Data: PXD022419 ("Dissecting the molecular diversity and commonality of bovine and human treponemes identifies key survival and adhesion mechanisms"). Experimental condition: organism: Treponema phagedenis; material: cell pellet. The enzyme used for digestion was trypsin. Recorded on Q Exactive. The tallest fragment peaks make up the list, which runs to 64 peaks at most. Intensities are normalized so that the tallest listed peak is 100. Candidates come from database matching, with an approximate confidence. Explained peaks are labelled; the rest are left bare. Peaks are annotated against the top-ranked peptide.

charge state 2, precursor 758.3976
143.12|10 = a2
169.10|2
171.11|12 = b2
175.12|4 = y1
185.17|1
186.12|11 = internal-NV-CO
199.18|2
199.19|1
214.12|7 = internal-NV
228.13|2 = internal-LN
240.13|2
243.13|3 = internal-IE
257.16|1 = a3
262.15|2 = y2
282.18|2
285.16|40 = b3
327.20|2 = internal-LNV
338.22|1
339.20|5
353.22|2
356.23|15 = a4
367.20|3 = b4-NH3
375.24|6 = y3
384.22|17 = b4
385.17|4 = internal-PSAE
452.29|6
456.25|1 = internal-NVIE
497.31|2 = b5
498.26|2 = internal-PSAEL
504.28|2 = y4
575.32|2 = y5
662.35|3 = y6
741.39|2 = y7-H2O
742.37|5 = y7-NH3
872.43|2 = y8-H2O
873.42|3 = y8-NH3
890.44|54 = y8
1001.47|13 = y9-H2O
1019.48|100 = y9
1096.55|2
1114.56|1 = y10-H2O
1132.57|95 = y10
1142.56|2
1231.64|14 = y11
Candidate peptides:
1. GLNVIEMPSAELSR	99%
PTMs: none; Precursor mass error: +2.9 ppm; From protein: Arginine deiminase (arcA, A0AAE6IX00); Position in protein: 378-391; Stretches of unproven order: G1-L2, M7-P8